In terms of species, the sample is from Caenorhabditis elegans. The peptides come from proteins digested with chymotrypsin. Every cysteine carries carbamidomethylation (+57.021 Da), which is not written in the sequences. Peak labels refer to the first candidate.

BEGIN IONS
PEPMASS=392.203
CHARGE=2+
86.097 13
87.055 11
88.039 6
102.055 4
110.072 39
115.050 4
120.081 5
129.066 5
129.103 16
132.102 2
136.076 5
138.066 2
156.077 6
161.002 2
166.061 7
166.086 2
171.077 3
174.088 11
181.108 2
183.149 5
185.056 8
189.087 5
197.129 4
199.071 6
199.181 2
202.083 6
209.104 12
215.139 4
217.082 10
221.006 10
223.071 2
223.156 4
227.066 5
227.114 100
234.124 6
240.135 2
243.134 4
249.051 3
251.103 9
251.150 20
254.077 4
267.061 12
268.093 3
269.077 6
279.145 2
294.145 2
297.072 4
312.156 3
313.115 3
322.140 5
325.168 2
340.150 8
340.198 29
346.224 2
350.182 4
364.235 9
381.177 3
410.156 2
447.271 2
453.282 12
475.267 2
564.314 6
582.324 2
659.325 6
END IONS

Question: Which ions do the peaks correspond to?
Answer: 227.11 = y_2 | 110.07 = imm. H | 340.20 = y_3 | 251.15 = IH internal | 86.10 = imm. L/I | 209.10 = y_2-H2O | 453.28 = y_4 | 174.09 = a_2 | 87.06 = a_1 | 217.08 = SE internal | 364.24 = IIH internal | 185.06 = b_2-NH3 | 199.07 = SE-H2O internal | 564.31 = y_5-H2O | 202.08 = b_2 | 189.09 = SE-CO internal | 223.16 = IH-CO internal | 215.14 = EI-CO internal | 243.13 = EI internal | 102.06 = imm. E | 313.12 = b_3-H2O | 582.32 = y_5

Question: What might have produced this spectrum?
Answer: NSEIIHA
Probability: 99%
Not ruled out: nothing close

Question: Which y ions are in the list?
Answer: y2, y3, y4 and y5.

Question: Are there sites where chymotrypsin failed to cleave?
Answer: No missed sites.

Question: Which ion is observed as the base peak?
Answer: Ion y_2 is the peak at m/z 227.114: the last 2 residues (HA), charge 1+.

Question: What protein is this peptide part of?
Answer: Small-subunit processome Utp12 domain-containing protein (CELE_T10B5.3, O76407), residues 107 to 113.